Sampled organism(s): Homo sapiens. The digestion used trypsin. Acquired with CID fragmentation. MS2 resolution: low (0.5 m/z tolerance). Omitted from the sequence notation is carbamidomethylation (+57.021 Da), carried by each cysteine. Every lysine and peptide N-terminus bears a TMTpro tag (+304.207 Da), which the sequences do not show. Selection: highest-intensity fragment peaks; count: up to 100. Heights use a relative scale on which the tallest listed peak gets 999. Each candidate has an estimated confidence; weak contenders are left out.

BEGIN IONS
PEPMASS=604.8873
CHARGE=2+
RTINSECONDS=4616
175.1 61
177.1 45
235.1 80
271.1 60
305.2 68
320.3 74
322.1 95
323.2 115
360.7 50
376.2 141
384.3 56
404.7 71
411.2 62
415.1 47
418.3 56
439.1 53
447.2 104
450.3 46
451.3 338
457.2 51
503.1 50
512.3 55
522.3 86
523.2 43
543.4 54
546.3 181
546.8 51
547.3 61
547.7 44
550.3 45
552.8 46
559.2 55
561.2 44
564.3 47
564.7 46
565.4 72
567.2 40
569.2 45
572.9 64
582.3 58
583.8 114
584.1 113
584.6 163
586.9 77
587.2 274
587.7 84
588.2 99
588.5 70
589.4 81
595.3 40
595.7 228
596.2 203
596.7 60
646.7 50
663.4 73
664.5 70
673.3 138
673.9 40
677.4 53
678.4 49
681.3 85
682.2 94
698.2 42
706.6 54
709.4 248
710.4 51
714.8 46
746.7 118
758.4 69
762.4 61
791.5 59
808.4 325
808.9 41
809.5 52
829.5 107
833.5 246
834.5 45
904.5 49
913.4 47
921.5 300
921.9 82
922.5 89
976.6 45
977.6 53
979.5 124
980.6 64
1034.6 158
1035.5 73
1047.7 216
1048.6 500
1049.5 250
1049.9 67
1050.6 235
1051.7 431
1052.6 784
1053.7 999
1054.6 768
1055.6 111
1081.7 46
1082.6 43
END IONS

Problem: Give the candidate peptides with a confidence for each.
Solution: {"AAVYVLIR": "99%"}

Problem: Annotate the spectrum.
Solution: 175.1: y1, 663.4: y5, 762.4: y6, 833.5: y7, 376.2: b1, 447.2: b2, 546.3: b3, 709.4: b4, 808.4: b5, 921.5: b6, 1034.6: b7, 271.1: y2-NH3, 384.3: y3-NH3, 595.7: p-H2O++, 710.4: b4 isotope, 834.5: y7 isotope, 1035.5: b7 isotope

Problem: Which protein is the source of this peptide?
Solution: tRNA (guanine(6)-N(2))-methyltransferase THUMP3 (THUMPD3, Q9BV44), residues 477 to 484.

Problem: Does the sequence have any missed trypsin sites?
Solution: None present.

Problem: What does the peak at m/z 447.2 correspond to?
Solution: Assignment for m/z 447.2: b2, i.e. the first 2 residues (AA), charge 1+.

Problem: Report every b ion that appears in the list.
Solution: b1, b2, b3, b4, b5, b6 and b7.